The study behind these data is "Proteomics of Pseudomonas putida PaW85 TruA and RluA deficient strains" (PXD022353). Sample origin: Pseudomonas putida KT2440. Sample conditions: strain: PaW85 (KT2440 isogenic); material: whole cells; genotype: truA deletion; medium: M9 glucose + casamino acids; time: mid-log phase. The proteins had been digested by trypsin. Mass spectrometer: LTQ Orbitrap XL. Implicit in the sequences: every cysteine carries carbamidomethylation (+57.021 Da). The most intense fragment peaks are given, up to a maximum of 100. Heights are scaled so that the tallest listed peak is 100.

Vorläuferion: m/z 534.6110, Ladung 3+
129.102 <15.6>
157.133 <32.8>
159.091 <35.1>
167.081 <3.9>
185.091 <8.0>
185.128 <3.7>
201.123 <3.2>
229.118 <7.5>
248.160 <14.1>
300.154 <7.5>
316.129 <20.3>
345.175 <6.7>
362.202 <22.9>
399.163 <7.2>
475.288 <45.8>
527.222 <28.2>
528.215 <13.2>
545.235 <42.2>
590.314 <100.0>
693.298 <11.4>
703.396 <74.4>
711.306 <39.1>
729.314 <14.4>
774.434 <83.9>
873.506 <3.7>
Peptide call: QTWEPSVALDLNTK
Estimated confidence: 0.99
Modified residues: none
Formula: C71H112N18O24
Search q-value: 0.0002
Source protein: Protein-export protein SecB (secB, Q88CX7)
Position in protein: 41-54
Order not shown by the fragments: Q1-E4, P5-S6, T13-K14
Peaks accounted for:
590.314  y5
774.434  y7
703.396  y6
475.288  y4
545.235  b4
711.306  b6-H2O
159.091  immonium W
157.133  AL-CO internal
527.222  b4-H2O
362.202  y3
316.129  WE internal
129.102  y1-H2O
729.314  b6
248.160  y2
185.091  PS internal
300.154  ALD internal
229.118  LD internal
399.163  b3-NH3
345.175  y3-NH3
167.081  PS-H2O internal
185.128  AL internal
873.506  y8
201.123  LD-CO internal